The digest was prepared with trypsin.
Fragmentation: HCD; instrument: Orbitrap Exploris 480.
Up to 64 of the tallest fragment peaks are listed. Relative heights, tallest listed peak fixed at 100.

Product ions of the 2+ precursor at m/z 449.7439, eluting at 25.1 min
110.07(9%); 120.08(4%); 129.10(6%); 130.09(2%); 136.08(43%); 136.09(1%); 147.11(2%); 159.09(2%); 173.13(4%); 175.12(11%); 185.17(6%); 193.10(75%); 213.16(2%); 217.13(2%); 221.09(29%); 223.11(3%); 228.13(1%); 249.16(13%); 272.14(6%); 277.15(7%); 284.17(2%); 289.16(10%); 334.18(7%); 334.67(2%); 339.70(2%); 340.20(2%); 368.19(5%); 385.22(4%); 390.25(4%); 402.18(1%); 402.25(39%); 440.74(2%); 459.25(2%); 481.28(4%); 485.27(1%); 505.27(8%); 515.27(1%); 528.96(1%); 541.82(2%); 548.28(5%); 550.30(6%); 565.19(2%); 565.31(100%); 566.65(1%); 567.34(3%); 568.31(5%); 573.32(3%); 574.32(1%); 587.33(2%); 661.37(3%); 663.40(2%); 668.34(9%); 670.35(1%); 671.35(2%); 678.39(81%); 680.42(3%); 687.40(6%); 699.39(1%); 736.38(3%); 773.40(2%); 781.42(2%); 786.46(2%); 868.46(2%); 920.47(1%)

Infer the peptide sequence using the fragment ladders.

Taking the precursor at m/z 449.7439 with its charge of 2+, we get a neutral mass of 897.473 Da.

From a start of water plus a proton (19.018), the y ions read from the C-terminal end:
y1 175.12: +156.10 = R
y2 289.16: +114.04 = N
y3 402.25: +113.09 = L/I
y4 565.31: +163.06 = Y
y5 678.39: +113.08 = L/I
From the last y ion up to MH+: 220.09 = a gap that fits G + Y (order open)

For the b series, read from the N-terminus and start from a proton (1.007):
b2 221.09: +220.08 = a gap that fits G + Y (order open)
b3 334.18: +113.09 = L/I

Reading, N- to C-terminus: (220.08 Da)LYLNR (unresolved stretches are given as masses). Leu and Ile weigh the same, so both are written L.

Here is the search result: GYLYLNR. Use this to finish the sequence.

220.08 Da is GY, whose residues add up to 220.085.
The peptide's calculated mass is 897.471 Da.

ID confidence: 98%
Matched peaks: 136.08 imm. Y; 175.12 y1; 193.10 a2; 221.09 b2; 228.13 int LN; 249.16 int YL-CO; 272.14 y2-NH3; 277.15 int YL; 289.16 y2; 334.18 b3; 339.70 y5²⁺; 385.22 y3-NH3; 402.25 y3; 440.74 prec-H2O²⁺; 548.28 y4-NH3; 565.31 y4; 661.37 y5-NH3; 678.39 y5